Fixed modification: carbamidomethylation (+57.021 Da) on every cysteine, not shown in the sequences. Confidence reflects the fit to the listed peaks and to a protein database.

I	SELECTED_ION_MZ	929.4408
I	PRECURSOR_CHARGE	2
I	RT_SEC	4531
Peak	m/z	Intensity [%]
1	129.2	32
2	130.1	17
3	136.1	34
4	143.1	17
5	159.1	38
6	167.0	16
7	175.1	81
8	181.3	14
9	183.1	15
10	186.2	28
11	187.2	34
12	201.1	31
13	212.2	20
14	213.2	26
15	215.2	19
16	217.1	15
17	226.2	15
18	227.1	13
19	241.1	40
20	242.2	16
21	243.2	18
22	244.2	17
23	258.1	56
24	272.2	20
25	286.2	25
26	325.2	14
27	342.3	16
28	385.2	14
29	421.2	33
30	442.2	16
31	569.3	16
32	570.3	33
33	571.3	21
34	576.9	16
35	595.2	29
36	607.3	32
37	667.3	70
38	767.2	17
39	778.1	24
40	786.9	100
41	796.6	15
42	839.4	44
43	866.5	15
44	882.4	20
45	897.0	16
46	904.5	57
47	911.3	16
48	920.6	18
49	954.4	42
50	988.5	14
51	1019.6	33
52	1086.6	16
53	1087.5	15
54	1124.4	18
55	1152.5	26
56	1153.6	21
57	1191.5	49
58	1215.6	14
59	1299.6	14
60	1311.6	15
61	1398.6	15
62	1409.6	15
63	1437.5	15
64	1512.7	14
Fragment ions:
ion	m/z
y1 +R	175.1
y3 +FV	421.2
y7	904.5
y8 +D	1019.6
y10 +GD	1191.5
y13^2 +PFD(na)	786.9
b2 +WV	286.2
b5 +PFD(na)	667.3
b7 +GD	839.4
b8 +D	954.4
b12	1437.5
y11-17	1311.6
a2	258.1
a12	1409.6
parent-18^2	920.6
Peptide call: WVPFDGDDIQLEFVR with a sodium ion in place of a proton (+21.982 Da); the site is not settled (tentative)

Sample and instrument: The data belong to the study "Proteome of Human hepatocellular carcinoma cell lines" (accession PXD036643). Derived from Homo sapiens. The sample: run type: fraction series; strain: HCCLM3; material: cultured cells; health: hepatocellular carcinoma; medium: DMEM with 10% fetal bovine serum; extract: whole-cell lysate tryptic peptides, high-pH reversed-phase fractionated; fraction: 5. The protease used was trypsin. Measured on Q Exactive HF (HCD). Low-resolution MS/MS; allow 0.5 m/z on fragment masses.